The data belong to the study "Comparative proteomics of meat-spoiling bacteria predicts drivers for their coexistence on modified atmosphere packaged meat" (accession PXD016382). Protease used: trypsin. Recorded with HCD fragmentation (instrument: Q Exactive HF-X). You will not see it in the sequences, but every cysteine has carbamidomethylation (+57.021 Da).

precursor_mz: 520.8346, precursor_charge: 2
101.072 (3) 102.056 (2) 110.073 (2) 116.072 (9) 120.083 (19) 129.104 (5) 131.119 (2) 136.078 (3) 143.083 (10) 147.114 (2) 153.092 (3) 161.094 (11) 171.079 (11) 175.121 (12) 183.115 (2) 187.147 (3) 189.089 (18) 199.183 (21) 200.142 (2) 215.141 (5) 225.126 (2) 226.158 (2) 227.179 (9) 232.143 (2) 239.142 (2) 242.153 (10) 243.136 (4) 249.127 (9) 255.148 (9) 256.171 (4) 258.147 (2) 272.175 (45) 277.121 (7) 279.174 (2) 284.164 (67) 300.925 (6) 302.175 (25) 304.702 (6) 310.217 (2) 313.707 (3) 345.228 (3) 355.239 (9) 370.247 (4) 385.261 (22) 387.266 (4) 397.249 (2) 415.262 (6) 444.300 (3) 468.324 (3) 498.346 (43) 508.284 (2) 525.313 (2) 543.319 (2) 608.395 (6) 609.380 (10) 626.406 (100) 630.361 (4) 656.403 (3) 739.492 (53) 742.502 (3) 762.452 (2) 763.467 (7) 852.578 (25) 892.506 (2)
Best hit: STLIQLIPR
Confidence in the match: 99%
Modified residues: none
Formula: C47H85N13O13
Theoretical neutral mass: 1039.6390 Da
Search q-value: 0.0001
Precursor neutral mass: 1039.655 Da
Order not shown by the fragments: S1-T2
Marked peaks: y1 175.121, y2 272.175, y3 385.261, y4 498.346, y5 626.406, y5++ 313.707, y6 739.492, y6++ 370.247, y7 852.578, b2 189.089, b3 302.175, b4 415.262, b5 543.319, b6 656.403, y2-NH3 255.148, y5-NH3 609.380, b2-H2O 171.079, b3-H2O 284.164, b4-H2O 397.249, b5-H2O 525.313, a2 161.094, a4 387.266, int TL-CO 187.147, int LI-CO 199.183, int TL 215.141, int LI 227.179, int IQ 242.153, int LIQ 355.239, int LIQL 468.324, immonium Q 101.072